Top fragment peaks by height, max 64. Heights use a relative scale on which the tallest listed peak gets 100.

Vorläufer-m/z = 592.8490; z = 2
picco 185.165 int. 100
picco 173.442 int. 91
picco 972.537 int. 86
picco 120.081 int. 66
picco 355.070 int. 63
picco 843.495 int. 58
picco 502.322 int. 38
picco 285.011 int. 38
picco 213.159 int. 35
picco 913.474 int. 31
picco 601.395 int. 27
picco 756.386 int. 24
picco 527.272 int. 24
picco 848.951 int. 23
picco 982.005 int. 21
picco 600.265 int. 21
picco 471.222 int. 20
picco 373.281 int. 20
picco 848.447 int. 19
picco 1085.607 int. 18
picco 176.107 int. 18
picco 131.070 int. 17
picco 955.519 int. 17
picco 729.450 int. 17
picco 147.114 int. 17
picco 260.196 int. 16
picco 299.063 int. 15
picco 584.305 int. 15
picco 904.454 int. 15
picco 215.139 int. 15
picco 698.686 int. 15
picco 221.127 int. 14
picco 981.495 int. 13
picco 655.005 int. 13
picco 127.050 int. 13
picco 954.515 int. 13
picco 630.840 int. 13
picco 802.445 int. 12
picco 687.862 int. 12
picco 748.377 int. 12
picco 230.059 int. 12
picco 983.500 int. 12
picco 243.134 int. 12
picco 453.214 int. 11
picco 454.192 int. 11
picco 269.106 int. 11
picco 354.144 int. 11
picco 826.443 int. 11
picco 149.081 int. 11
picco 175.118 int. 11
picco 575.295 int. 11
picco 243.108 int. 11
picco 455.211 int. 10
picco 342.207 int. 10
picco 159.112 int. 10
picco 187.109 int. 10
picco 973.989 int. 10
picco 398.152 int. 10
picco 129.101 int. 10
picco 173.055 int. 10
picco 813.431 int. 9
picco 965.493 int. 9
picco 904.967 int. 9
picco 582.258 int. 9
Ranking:
- VLENQVEILK - confident
Modifications: none
Chemical formula: C53H93N13O17
Mass error: +1.9 ppm
Intensity explained: 38%
Cleavages seen: 9 of 9
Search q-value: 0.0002
Protein match: RIKEN cDNA 4921504E06 gene (4921504E06Rik, Q8CET2)
Residues the ladder does not order: none
Annotation:
129.101 → y1-18
147.114 → y1
185.165 → a2
213.159 → b2
260.196 → y2
342.207 → b3
373.281 → y3
471.222 → internal ENQV
502.322 → y4
584.305 → b5
601.395 → y5
729.450 → y6
843.495 → y7
954.515 → y8-18
955.519 → y8-17
972.537 → y8
1085.607 → y9

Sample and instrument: The sample material stems from Mus musculus. enzyme=trypsin. Fragmented using HCD.